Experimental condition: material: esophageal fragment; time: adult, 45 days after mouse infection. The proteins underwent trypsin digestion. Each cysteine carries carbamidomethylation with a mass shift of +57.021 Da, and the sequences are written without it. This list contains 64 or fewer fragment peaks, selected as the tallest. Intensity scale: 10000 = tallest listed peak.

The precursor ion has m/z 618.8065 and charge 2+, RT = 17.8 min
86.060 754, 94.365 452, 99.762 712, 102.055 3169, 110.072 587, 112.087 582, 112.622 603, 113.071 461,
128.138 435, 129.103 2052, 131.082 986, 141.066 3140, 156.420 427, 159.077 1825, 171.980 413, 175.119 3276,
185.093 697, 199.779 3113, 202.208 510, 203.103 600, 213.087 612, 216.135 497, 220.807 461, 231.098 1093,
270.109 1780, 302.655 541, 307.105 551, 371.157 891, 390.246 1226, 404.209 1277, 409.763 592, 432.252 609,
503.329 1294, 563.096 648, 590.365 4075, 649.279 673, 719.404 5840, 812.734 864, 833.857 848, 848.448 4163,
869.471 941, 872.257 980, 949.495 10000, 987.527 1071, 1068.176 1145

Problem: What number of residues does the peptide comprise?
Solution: Residue count: 11.

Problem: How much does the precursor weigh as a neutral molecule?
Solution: (m/z − 1.00728) × 2 = 1235.598 Da.

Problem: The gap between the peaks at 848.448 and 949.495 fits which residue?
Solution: Observed 101.047, residue mass 101.048, matched to threonine (T).

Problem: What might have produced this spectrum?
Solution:
1. GTETEESLSKR, almost certain

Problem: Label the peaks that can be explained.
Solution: [(949.495, "y8"), (719.404, "y6"), (848.448, "y7"), (590.365, "y5"), (175.119, "y1"), (102.055, "Imm-E"), (141.066, "b2-H2O"), (159.077, "b2"), (270.109, "b3-H2O"), (503.329, "y4"), (390.246, "y3"), (231.098, "internal TE"), (131.082, "a2"), (371.157, "b4-H2O"), (213.087, "internal TE-H2O"), (203.103, "internal TE-CO"), (112.087, "Imm-R-NH3"), (216.135, "internal SK")]